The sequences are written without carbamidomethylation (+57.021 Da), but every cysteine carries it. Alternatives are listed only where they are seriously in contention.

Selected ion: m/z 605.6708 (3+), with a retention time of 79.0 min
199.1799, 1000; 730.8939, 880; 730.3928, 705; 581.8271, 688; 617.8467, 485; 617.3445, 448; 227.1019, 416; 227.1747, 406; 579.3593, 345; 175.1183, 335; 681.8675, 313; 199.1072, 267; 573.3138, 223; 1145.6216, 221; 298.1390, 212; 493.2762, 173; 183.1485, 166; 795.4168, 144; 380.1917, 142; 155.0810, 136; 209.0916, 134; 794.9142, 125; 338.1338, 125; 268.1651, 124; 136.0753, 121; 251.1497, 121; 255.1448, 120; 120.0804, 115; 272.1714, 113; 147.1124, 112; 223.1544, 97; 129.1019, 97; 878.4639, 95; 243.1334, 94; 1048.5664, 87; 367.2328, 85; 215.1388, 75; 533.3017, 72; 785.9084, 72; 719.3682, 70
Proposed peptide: LLEPEAPGLCRPPLPR
P(correct): 99%
Lower-ranked matches: none in contention
Modifications: only the fixed ones | Formula: C81H135N23O22S | Calculated monoisotopic mass: 1813.9873 Da | Error: +1.8 ppm | Matched intensity: 85% | Backbone bonds with an ion: 9 of 15 | Observed mass: 1813.991 Da | Order taken from the database: G8-R11, P12-L14
Matched peaks: {"internal PG": 155.0810, "y1": 175.1183, "internal EP-CO": 199.1072, "a2": 199.1799, "internal EP-H2O": 209.0916, "internal LE-CO": 215.1388, "internal EP": 227.1019, "b2": 227.1747, "internal LE": 243.1334, "y2-NH3": 255.1448, "internal PGL": 268.1651, "y2": 272.1714, "internal PEA": 298.1390, "y9++": 533.3017, "y10-NH3++": 573.3138, "y5": 579.3593, "y10++": 581.8271, "y11++": 617.3445, "y11++ isotope": 617.8467, "y12++": 681.8675, "y13++": 730.3928, "y13++ isotope": 730.8939, "y14-H2O++": 785.9084, "y14++": 794.9142, "y14++ isotope": 795.4168, "y7-NH3": 878.4639, "y9-NH3": 1048.5664, "y10-NH3": 1145.6216}

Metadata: Organism(s): Homo sapiens. The study characterises S656, a molecular glue degrader that drives CRL4-dependent degradation of cyclin K, found in a phenotypic screen of primary acute myeloid leukemia specimens. Whole-proteome mass spectrometry compared OCI-AML5 cells treated for 5 hours with 8 µM S656 or DMSO vehicle in biological triplicate. Experimental condition: strain: OCI-AML5; material: cells. Digestion enzyme: trypsin. Acquired on Q Exactive HF with HCD.